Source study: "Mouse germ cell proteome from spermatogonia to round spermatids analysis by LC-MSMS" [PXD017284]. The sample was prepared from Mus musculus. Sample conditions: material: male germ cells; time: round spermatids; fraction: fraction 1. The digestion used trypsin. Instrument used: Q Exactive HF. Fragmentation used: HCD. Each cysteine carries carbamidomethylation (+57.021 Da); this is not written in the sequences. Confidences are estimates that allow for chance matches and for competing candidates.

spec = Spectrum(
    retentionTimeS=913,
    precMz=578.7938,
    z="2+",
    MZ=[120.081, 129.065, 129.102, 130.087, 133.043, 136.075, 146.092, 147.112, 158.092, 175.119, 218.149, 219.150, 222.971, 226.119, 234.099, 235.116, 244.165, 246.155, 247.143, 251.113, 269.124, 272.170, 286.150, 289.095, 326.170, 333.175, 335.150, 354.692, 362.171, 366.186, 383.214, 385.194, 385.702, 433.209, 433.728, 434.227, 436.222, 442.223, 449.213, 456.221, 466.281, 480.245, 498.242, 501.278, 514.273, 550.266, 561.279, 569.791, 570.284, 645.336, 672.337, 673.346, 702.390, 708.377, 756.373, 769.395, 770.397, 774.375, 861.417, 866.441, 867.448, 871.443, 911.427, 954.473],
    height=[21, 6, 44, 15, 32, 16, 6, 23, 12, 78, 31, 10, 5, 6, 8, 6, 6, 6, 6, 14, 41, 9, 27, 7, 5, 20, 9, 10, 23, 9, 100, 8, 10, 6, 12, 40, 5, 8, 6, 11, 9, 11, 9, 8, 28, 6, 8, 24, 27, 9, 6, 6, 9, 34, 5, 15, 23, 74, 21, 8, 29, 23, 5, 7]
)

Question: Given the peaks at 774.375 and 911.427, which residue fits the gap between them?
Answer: Here the gap is 137.052, a match for histidine (H) with its residue mass of 137.059.

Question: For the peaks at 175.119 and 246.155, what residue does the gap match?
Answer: The spacing of 71.036 matches alanine (A), whose residue mass is 71.037.

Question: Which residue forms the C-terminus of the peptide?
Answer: That is arginine (R).

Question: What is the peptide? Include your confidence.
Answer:
  ERYPIDHAR 0.99

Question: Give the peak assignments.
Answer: immonium Y at 136.08 | y(1)-NH3 at 158.09 | y(1) at 175.12 | y(2) at 246.16 | b(2)-NH3 at 269.12 | b(2) at 286.15 | int PID at 326.17 | y(6)^2 at 354.69 | y(3)-NH3 at 366.19 | y(3) at 383.21 | y(7)^2 at 436.22 | b(3) at 449.21 | b(7)^2 at 456.22 | y(4) at 498.24 | y(8)^2 at 514.27 | p-H2O^2 at 569.79 | p-NH3^2 at 570.28 | y(6) at 708.38 | b(6) at 774.38 | y(7) at 871.44 | b(7) at 911.43

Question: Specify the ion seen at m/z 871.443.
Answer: The peak at m/z 871.443 is y(7): the last 7 residues (YPIDHAR), charge 1+.

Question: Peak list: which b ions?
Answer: b2, b3, b6 and b7.